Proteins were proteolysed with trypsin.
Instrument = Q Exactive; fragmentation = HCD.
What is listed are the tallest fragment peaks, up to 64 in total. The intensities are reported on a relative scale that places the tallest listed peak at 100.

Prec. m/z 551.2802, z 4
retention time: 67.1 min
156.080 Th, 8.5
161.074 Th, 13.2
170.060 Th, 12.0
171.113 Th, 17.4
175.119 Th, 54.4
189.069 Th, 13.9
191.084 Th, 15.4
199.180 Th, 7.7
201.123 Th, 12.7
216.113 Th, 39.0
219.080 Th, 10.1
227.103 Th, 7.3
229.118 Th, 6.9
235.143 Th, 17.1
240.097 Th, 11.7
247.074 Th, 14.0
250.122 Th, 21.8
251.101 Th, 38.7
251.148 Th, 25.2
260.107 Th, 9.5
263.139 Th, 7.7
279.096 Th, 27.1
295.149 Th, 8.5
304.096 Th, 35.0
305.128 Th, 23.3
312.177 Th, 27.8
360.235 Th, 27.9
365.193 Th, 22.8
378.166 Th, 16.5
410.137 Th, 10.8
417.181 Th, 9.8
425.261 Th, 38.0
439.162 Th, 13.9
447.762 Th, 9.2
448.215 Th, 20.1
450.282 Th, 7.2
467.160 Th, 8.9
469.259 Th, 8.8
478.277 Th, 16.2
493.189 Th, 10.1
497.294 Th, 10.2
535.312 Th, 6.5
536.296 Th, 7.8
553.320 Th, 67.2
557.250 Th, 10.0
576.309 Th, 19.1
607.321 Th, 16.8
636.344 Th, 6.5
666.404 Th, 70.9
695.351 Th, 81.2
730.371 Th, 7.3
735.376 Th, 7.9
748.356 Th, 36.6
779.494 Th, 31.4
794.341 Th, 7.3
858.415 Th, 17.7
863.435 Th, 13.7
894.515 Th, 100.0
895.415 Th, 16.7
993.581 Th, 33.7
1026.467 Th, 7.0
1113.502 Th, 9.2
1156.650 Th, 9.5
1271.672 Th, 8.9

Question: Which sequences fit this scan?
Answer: LHNIEQQLLSMFGDTDGKR (firm, 99%)

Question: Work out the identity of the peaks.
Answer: 175.119 y1; 250.122 y7^3; 251.148 b2; 360.235 y3; 365.193 b3; 448.215 y8^2; 450.282 a4; 478.277 b4; 536.296 b9-H2O^2; 557.250 y10^2; 576.309 y5; 607.321 b5; 735.376 b6; 748.356 y7; 863.435 b7; 895.415 y8; 1026.467 y9; 1113.502 y10

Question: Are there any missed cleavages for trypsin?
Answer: Cleavage did not occur after K18; the total is 1.

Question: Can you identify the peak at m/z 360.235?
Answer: The peak at m/z 360.235 is the ion y3, which here means the last 3 residues (GKR), charge 1+.